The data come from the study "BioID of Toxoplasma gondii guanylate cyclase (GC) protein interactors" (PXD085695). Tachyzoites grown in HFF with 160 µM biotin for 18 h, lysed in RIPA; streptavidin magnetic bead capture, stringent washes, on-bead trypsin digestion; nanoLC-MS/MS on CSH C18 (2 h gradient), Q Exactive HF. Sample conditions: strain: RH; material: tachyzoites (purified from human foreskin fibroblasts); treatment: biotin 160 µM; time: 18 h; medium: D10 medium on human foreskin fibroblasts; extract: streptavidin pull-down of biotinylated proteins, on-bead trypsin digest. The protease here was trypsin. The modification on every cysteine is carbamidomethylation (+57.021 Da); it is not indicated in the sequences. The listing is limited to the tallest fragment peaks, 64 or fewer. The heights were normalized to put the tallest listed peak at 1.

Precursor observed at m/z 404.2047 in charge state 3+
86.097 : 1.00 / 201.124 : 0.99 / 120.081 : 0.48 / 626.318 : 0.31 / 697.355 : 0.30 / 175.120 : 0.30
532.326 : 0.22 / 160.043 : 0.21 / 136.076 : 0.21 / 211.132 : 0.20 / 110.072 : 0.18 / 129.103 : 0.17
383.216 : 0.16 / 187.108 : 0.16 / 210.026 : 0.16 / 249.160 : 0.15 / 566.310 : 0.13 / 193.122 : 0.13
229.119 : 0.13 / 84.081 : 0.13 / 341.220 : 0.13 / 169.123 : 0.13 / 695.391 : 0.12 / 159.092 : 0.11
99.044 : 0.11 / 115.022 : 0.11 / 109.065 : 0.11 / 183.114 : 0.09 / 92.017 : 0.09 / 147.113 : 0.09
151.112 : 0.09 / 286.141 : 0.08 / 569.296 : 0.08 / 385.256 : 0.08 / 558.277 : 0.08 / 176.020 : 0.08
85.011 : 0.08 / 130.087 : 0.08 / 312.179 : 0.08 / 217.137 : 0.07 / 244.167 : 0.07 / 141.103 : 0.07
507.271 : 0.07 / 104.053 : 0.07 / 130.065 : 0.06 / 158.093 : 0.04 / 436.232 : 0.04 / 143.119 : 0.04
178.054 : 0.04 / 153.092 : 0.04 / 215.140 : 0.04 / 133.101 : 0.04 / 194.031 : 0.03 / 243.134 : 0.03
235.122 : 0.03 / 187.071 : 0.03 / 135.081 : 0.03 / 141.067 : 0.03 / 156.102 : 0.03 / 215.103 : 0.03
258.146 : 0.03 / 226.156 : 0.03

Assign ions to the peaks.
  175.12 y1+
  312.18 y2+
  383.22 y3+
  569.30 y4+
  626.32 y5+
  697.36 y6+
  229.12 b2+
  158.09 y1-NH3+
  201.12 a2+
  187.07 int(AD)
  187.11 int(DV-CO)
  215.10 int(DV)
  286.14 int(ADV)
  86.10 imm. L/I
  110.07 imm. H
  159.09 imm. W

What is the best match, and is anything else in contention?
DLADVAGWAHR (almost certain, 99%)